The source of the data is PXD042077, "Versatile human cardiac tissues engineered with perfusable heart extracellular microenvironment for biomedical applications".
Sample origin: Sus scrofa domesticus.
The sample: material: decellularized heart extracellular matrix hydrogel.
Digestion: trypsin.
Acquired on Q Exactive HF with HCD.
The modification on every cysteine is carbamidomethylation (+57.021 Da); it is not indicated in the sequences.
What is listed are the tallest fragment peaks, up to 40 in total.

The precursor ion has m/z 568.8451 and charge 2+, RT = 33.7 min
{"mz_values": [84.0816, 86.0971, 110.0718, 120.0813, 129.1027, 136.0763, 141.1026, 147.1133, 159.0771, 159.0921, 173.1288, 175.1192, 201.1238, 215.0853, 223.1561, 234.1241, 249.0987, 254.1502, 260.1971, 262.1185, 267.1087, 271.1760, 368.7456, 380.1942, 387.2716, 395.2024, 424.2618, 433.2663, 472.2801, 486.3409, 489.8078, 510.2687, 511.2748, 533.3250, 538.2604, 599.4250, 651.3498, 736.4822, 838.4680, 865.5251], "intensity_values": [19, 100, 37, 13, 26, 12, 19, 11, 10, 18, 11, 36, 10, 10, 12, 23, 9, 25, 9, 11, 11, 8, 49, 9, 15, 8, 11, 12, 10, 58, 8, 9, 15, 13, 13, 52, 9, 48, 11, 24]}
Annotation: immonium L/I 86.10, y4 486.34, y5 599.43, y6(2+) 368.75, y6 736.48, immonium H 110.07, y1 175.12, b3-H2O 254.15, y7 865.53, y3 387.27, y9(2+) 533.33, b5 538.26, y7(2+) 433.27, SL-CO internal 173.13, y7-H2O(2+) 424.26, EH internal 267.11, b2 159.08, SL internal 201.12, b6 651.35, LEH internal 380.19, a5 510.27, EH-H2O internal 249.10, y2-NH3 271.18, y8(2+) 489.81
Likeliest peptide: ASLEHIVVIR
Probability: 0.99
Molecular formula: C51H89N15O14
Theoretical neutral mass: 1135.6713 Da
Precursor mass error: +3.8 ppm
Matched intensity: 72%
Measured neutral mass: 1135.676 Da
Order not fixed by the main ion series: V8-I9